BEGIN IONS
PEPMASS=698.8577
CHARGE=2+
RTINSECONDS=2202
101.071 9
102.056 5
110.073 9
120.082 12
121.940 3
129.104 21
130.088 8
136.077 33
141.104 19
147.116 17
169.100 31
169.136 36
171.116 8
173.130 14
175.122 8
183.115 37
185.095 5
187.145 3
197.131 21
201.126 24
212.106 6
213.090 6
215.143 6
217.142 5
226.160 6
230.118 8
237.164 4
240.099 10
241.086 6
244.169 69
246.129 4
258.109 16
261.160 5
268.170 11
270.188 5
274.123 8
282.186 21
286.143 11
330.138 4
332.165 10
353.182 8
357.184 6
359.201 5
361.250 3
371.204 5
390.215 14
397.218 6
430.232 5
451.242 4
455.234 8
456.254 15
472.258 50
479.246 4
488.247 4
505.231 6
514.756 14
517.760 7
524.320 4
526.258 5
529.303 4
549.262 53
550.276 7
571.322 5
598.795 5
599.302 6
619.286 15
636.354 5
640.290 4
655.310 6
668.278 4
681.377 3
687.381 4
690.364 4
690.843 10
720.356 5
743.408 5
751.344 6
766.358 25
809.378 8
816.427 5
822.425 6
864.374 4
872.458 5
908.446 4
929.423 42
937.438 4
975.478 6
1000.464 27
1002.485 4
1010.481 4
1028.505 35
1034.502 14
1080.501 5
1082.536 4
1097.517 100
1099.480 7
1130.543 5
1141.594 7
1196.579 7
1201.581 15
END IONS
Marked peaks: y1 175.122 | y3 390.215 | y5 619.286 | y6 766.358 | y7 929.423 | y8 1000.464 | y9 1097.517 | y9 2+ 549.262 | y10 1196.579 | y10 2+ 598.795 | b2 201.126 | b2-H2O 183.115 | b3-H2O 282.186 | a2 173.130 | int VPA 268.170 | int PAY 332.165 | imm Q 101.071 | imm F 120.082 | imm Y 136.077 | y10 2+ isotope 599.302
Candidates: {"VTVPAYFNDSQR": "very high, 99%"}
Mods: none
Calculated mass: 1395.6783 Da
Mass error: +16.1 ppm
Bond coverage: 8 of 11
Taxon: Homo sapiens
Observed mass: 1395.701 Da
Specificity: one end was not made by the enzyme
Residues whose order the peaks leave open: V1-T2, N8-D9, S10-Q11

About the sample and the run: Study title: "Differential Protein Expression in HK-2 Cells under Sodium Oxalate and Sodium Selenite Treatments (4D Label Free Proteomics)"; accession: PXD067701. The sample originates from Homo sapiens. The sample: strain: HK-2; material: cells; treatment: sodium oxalate. The proteins underwent trypsin digestion. Note that the data were acquired on Q Exactive with HCD fragmentation.